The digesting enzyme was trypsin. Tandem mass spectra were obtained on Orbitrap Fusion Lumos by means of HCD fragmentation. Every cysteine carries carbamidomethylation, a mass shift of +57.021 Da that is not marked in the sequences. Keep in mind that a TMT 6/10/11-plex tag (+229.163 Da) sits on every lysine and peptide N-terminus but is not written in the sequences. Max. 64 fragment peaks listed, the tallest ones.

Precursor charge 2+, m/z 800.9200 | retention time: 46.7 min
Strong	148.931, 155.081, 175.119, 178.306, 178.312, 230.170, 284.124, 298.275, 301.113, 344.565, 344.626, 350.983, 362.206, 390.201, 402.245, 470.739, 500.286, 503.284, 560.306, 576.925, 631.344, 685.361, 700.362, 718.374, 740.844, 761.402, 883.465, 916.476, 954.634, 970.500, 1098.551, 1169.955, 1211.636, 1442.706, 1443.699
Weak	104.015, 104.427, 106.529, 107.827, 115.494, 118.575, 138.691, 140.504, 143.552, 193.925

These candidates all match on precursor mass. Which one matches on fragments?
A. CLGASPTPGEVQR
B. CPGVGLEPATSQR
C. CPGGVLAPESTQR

The answer is A. b and y ions matched: 13 for A, 4 for B and 4 for C.

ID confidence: 0.99
Fragment matches:
| m/z | ion |
|---|---|
| 230.170 | whole tag |
| 390.201 | b1 |
| 631.344 | b4 |
| 718.374 | b5 |
| 916.476 | b7 |
| 362.206 | a1 |
| 1098.551 | y11 |
| 175.119 | y1 |
| 883.465 | y8 |
| 685.361 | y6 |
| 560.306 | b3 |
| 402.245 | y3 |
| 284.124 | PGE internal |
| 1211.636 | y12 |
| 970.500 | y9 |
| 155.081 | PG internal |
| 503.284 | b2 |
| 700.362 | b5-H2O |